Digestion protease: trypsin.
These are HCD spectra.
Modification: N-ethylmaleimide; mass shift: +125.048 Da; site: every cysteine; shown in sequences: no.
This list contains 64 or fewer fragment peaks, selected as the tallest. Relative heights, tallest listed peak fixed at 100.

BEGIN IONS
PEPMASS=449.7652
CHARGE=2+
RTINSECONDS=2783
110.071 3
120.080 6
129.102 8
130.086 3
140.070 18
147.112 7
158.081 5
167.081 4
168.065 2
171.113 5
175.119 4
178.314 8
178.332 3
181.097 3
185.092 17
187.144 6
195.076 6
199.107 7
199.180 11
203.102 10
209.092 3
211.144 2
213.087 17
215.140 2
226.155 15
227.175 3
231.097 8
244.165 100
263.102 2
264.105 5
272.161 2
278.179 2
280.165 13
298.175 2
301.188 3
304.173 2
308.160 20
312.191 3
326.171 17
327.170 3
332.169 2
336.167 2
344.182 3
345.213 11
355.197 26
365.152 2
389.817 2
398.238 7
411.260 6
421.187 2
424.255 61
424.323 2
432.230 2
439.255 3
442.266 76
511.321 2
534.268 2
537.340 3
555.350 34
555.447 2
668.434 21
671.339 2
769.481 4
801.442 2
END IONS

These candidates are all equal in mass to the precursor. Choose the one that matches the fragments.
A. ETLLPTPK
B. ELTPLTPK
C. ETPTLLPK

ETLLPTPK, listed as A. Matching the b and y ions to the spectrum gives 10 for A, 7 for B and 5 for C.

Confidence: 99%
Interpreted peaks: 147.11 [y1+], 244.17 [y2+], 345.21 [y3+], 442.27 [y4+], 555.35 [y5+], 278.18 [y5++], 668.43 [y6+], 769.48 [y7+], 231.10 [b2+], 344.18 [b3+], 129.10 [y1-H2O+], 130.09 [y1-NH3+], 226.16 [y2-H2O+], 424.26 [y4-H2O+], 537.34 [y5-H2O+], 213.09 [b2-H2O+], 326.17 [b3-H2O+], 439.26 [b4-H2O+], 203.10 [a2+], 171.11 [int. PT-CO], 181.10 [int. PT-H2O], 187.14 [int. TL-CO], 199.11 [int. PT], 199.18 [int. LL-CO], 211.14 [int. LP], 215.14 [int. TL], 227.18 [int. LL], 312.19 [int. LPT]